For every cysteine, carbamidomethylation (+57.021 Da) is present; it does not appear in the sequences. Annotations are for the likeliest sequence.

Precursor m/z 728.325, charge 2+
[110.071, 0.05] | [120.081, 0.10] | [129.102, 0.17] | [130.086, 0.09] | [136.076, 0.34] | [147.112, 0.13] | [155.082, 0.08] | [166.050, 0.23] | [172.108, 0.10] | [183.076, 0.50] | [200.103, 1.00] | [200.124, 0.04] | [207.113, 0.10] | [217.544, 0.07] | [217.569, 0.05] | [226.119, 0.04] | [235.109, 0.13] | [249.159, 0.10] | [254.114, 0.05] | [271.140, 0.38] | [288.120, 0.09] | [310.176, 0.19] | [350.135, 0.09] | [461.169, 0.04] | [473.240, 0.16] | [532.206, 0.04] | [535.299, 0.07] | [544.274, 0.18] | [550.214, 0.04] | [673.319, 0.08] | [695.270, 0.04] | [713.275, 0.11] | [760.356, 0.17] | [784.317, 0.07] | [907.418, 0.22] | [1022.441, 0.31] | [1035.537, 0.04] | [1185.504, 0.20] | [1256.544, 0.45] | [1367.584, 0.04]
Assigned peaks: [(147.112, "y1 +K"), (310.176, "y2 +Y"), (473.240, "y3 +Y"), (544.274, "y4 +A"), (673.319, "y5 +E"), (760.356, "y6 +S"), (907.418, "y7 +F"), (1022.441, "y8 +D"), (1185.504, "y9 +Y"), (1256.544, "y10 +A"), (200.103, "b2 +AQ"), (271.140, "b3 +A"), (129.102, "y1-H2O"), (130.086, "y1-NH3"), (1367.584, "y11-NH3"), (183.076, "b2-NH3"), (254.114, "b3-NH3"), (532.206, "b5-NH3"), (172.108, "a2"), (207.113, "internal-AY-CO"), (235.109, "internal-AY"), (288.120, "internal-SEA"), (350.135, "internal-AYD"), (120.081, "imm F"), (136.076, "imm Y")]
Assignment: AQAYDFSEAYYK 0.99
Calculated monoisotopic mass: 1454.6354 Da | Explained intensity: 83% | Backbone bonds with an ion: 10 of 11 | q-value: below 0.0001 | Protein: Amino acid transporter, amino acid-binding protein (SMU_817, Q8DUS9) | Order not fixed by the main ion series: A1-Q2

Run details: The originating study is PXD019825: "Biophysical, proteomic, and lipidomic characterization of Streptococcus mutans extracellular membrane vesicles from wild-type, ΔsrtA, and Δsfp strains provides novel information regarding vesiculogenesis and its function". The sample was taken from Streptococcus mutans serotype C. Recorded for this sample: material: cytoplasmic membrane; medium: Terleckyj defined medium; genotype: srtA deletion. Digestion of the proteins employed trypsin. Recorded on Q Exactive HF.